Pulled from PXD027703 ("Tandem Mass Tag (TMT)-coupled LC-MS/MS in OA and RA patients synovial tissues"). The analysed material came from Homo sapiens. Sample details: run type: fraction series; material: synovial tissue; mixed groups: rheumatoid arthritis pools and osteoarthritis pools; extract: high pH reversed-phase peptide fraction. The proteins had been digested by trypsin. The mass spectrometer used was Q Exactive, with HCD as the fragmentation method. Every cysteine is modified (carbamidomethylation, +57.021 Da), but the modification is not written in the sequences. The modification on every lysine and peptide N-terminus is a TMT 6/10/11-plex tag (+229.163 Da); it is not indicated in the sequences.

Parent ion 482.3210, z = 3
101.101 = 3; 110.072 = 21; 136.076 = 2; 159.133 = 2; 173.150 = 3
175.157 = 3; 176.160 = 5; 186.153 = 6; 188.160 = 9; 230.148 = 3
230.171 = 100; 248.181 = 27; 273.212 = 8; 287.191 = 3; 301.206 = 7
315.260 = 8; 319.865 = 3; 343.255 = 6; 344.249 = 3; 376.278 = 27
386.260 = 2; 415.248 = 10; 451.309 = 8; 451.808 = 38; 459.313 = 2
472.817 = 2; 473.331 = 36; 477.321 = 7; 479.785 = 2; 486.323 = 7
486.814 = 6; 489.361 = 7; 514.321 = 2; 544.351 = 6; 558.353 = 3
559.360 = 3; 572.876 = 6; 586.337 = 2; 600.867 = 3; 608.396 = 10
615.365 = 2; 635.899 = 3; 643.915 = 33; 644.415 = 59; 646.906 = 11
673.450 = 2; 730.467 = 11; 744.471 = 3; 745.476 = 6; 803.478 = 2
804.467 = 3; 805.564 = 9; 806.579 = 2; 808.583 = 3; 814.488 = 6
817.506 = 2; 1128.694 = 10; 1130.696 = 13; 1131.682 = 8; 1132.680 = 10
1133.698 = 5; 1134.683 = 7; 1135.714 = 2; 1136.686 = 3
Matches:
1. ANVTKPK (99%)
Modifications: only the fixed ones | Elemental formula: C57[13C]12H120N13[15N]3O16 | Theoretical neutral mass: 1443.9382 Da | Protein match: Transferrin receptor protein 1 (TFRC, P02786) | Protein positions: 54-60 | Organism: Homo sapiens | Measured neutral mass: 1443.941 Da | Stretches of unproven order: none
Interpreted peaks: whole tag = 230.171, y2 = 473.331, y1 = 376.278, b2 = 415.248, a1 = 273.212, b1 = 301.206, a3 = 486.323, b5 2+ = 486.814, y6 2+ = 572.876, b3 = 514.321, b4 = 615.365